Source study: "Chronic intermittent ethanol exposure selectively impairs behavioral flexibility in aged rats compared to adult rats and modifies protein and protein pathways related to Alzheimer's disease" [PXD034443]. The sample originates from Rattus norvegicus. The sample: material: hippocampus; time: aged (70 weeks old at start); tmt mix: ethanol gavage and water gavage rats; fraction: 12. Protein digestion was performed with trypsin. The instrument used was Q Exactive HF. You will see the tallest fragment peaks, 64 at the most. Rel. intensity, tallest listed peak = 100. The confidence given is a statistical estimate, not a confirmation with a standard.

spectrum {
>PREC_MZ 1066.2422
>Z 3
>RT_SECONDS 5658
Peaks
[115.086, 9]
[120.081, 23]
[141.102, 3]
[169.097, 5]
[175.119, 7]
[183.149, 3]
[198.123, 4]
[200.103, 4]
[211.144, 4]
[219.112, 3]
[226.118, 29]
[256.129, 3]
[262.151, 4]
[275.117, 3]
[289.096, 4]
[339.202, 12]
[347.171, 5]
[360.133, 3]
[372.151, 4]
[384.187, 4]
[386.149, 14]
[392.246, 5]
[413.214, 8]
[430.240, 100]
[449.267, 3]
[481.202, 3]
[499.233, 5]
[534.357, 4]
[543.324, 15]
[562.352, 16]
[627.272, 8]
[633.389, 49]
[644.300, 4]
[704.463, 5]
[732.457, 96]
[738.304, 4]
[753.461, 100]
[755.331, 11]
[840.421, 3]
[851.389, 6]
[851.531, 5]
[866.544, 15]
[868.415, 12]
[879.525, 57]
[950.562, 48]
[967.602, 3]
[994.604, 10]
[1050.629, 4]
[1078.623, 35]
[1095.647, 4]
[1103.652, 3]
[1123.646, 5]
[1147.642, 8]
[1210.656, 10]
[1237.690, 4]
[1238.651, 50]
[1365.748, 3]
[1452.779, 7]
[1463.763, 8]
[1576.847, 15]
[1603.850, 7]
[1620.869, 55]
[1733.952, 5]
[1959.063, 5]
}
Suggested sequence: [TMTpro]-SGLAVFAQC[Carbamidomethyl]PQLPASQNEQLPLLPASR
Chance of being right: 99%
Competing matches: none
Mods: a TMTpro tag on the N-terminus and carbamidomethylation on C9; Theoretical neutral mass: 3195.7035 Da; Error: +0.4 ppm; Bonds covered: 22 of 26; Protein match: Syntaphilin (Snph, A0A8L2Q5Z5); Residues: 68-94
Identified fragments: 120.081: immonium F; 141.102: PA-CO internal; 169.097: PA internal; 175.119: y1; 183.149: LP-CO internal; 198.123: PQ-CO internal; 200.103: AQ internal; 211.144: LP internal; 219.112: FA internal; 226.118: PQ internal; 256.129: PAS internal; 262.151: y2; 289.096: QC[Carbamidomethyl] internal; 339.202: PQL internal; 347.171: FAQ internal; 360.133: AQC[Carbamidomethyl] internal; 372.151: QNE internal; 384.187: PASQ internal; 386.149: QC[Carbamidomethyl]P internal; 392.246: b1; 413.214: y4-NH3; 430.240: y4; 449.267: b2; 499.233: C[Carbamidomethyl]PQL internal; 534.357: a3; 543.324: y5; 562.352: b3; 627.272: PASQNE internal; 633.389: b4; 704.463: a5; 732.457: b5; 753.461: y7; 851.531: a6; 866.544: y8; 879.525: b6; 950.562: b7; 994.604: y9; 1050.629: a8; 1078.623: b8; 1123.646: y10; 1210.656: a9; 1237.690: y11; 1238.651: b9; 1365.748: y12; 1452.779: y13; 1463.763: b11; 1576.847: b12; 1603.850: y15-NH3; 1620.869: y15; 1733.952: y16; 1959.063: y18